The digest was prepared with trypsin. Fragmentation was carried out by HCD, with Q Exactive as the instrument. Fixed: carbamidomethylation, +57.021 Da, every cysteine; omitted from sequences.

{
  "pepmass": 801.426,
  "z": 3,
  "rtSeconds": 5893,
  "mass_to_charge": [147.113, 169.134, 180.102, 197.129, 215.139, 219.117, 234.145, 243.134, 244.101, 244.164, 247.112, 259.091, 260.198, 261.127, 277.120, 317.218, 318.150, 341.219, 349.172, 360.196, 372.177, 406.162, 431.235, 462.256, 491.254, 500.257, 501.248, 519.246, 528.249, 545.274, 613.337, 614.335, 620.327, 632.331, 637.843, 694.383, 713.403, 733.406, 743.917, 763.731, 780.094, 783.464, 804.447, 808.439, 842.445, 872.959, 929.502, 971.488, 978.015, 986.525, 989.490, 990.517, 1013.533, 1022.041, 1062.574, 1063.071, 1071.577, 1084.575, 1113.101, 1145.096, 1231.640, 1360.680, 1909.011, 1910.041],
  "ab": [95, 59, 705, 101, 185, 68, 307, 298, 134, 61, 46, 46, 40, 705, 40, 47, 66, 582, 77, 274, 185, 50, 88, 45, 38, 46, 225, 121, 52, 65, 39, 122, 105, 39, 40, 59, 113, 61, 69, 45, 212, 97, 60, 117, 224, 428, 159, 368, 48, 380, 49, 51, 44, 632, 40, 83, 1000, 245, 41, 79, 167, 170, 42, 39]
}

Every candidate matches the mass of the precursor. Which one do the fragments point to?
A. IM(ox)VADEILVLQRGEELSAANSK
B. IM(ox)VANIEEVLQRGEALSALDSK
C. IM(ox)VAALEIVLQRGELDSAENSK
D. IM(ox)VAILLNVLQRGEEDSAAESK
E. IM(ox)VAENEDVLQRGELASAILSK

IM(ox)VANIEEVLQRGEALSALDSK, labeled B.

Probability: 99%
Annotation: 147.113 y1, 234.145 y2, 349.172 y3, 462.256 y4, 620.327 y6, 733.406 y7, 804.447 y8, 990.517 y10, 637.843 y12++, 694.383 y13++, 743.917 y14++, 808.439 y15++, 872.959 y16++, 929.502 y17++, 986.525 y18++, 1022.041 y19++, 1071.577 y20++, 1145.096 y21++, 763.731 y21+++, 261.127 b2, 360.196 b3, 431.235 b4, 545.274 b5, 978.015 y18-NH3++, 1013.533 y19-NH3++, 1062.574 y20-H2O++, 1063.071 y20-NH3++, 1113.101 y21-CH4SO++, 197.129 b2-CH4SO, 528.249 b5-NH3, 780.094 precursor-CH4SO+++, 215.139 internal IE-CO, 219.117 internal M(ox)V-CO, 243.134 internal IE, 247.112 internal M(ox)V, 259.091 internal EE, 318.150 internal M(ox)VA, 341.219 internal VLQ, 372.177 internal IEE